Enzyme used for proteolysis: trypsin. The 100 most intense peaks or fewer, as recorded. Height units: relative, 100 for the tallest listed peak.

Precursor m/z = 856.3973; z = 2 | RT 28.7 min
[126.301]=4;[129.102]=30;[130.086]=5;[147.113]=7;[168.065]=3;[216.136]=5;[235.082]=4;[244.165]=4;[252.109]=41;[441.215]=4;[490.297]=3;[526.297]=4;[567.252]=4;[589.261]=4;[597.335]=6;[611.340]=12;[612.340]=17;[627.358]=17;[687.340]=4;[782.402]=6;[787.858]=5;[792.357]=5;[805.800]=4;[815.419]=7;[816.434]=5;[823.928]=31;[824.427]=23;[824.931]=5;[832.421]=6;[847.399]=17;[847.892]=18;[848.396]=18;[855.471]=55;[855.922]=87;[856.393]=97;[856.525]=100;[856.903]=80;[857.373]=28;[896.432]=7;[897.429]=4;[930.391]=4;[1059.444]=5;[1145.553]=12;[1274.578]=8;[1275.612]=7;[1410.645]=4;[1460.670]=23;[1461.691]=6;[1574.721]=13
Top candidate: HNSVETFDEYNTKK
Confidence: 99%
Chemical formula: C74H110N20O27 | Monoisotopic mass: 1710.7849 Da | Share of listed intensity explained: 33% | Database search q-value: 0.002 | Stretches of unproven order: T6-D8, N11-K13
Identified fragments:
precursor++: 856.393
b2+: 252.109
y1-H2O+: 129.102
y12+: 1460.670
precursor-H2O++: 847.399
y13+: 1574.721
y9+: 1145.553
y10+: 1274.578
y1+: 147.113
y6+: 782.402
y1-NH3+: 130.086
b9+: 1059.444
y13++: 787.858
y11++: 687.340
b2-NH3+: 235.082
b8+: 930.391
b5+: 567.252
y4+: 490.297